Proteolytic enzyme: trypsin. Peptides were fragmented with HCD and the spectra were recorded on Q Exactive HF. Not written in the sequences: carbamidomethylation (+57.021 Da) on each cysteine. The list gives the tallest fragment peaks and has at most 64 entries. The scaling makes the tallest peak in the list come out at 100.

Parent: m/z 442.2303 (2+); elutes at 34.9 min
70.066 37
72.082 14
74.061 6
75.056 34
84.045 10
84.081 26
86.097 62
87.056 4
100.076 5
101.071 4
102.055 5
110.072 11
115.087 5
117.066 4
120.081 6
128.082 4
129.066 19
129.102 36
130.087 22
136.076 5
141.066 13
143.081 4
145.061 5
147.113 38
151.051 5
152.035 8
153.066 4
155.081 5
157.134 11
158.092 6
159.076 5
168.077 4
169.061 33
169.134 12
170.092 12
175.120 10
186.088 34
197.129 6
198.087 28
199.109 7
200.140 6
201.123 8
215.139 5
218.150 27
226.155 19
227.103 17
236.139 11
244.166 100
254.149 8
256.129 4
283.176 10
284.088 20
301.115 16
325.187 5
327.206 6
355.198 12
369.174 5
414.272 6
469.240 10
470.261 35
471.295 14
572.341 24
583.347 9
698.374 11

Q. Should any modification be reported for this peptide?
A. No modifications to list.

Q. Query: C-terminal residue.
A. Lysine, K.

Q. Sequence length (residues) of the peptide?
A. 8 residues.

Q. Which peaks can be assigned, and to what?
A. 147.113 y_1 +K, 244.166 y_2 +P, 470.261 y_4 +PE, 583.347 y_5 +L, 698.374 y_6 +D, 186.088 b_2 +GQ, 301.115 b_3 +D, 129.102 y_1-H2O, 130.087 y_1-NH3, 226.155 y_2-H2O, 355.198 y_3-H2O, 168.077 b_2-H2O, 169.061 b_2-NH3, 284.088 b_3-NH3, 158.092 a_2, 199.109 int PE-CO, 227.103 int PE, 70.066 imm(P), 84.045 imm(E-H2O), 84.081 imm(K-NH3), 86.097 imm(L/I), 101.071 imm(Q), 102.055 imm(E)

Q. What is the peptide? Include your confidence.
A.
1. GQDLPEPK, confident

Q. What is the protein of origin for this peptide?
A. GB1/RHD3-type G domain-containing protein (atln-1, Q9BMU4, Caenorhabditis elegans), residues 349 to 356.

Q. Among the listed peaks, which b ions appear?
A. b2 and b3.

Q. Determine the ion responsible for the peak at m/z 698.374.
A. The signal at m/z 698.374 corresponds to y_6, namely the last 6 residues (DLPEPK), charge 1+.